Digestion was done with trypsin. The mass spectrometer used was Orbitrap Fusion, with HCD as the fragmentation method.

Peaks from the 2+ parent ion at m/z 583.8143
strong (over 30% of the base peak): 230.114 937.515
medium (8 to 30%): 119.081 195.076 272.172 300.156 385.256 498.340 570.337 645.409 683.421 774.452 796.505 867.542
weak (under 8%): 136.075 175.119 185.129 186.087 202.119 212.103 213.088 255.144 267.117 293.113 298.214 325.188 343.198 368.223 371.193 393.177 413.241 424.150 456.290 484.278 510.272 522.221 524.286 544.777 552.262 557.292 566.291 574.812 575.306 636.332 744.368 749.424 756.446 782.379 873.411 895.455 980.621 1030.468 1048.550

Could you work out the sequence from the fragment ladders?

Precursor (2+) at m/z 583.8143: neutral mass 1165.614 Da.

From a start of water plus a proton (19.018), the y ions read from the C-terminal end:
y1 175.119: +156.101 = R
y2 272.172: +97.053 = P
y3 385.256: +113.084 = L/I
y4 498.340: +113.084 = L/I
y5 645.409: +147.069 = F
y6 774.452: +129.043 = E
y7 937.515: +163.063 = Y
Last y ion to MH+: 229.11 = possibly Q + T

b ions in order from the N-terminus, measured from a proton (1.007):
b2 230.114: +229.107 = possibly Q + T
b3 393.177: +163.063 = Y
b4 522.221: +129.044 = E
b6 782.379: +260.158 = possibly F + L/I
b7 895.455: +113.076 = L/I
Last b ion to MH+ minus water: 253.16 = possibly P + R

These singly charged ions give only part of the sequence: <229.107>YEFLLPR. L = Leu or Ile.

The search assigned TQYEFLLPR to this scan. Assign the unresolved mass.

TQ weighs 229.106, for the gap of 229.107.
Its calculated mass is 1165.613 Da, and the precursor gives 1165.614.

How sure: 99%
What each peak is:
y(7)	937.515
b(2)	230.114
y(6)	774.452
y(5)	645.409
y(3)	385.256
y(2)	272.172
y(4)	498.340
y(8)-NH3	1048.550
y(8)-H2O²⁺	524.286
b(3)	393.177
a(2)	202.119
b(2)-H2O	212.103
precursor-NH3²⁺	575.306
precursor-H2O²⁺	574.812
y(1)	175.119
YE internal	293.113
b(4)	522.221
y(2)-NH3	255.144
b(6)	782.379
b(2)-NH3	213.088
immonium Y	136.075
y(6)-H2O	756.446
b(7)	895.455
Likely also present: ADLALLNAPLR, 2+, precursor 583.85. Ions: b(3) 300.156, b(4) 371.193, y(4) 456.290, b(5) 484.278, y(5) 570.337, y(6) 683.421, y(7) 796.505, y(8) 867.542, y(9) 980.621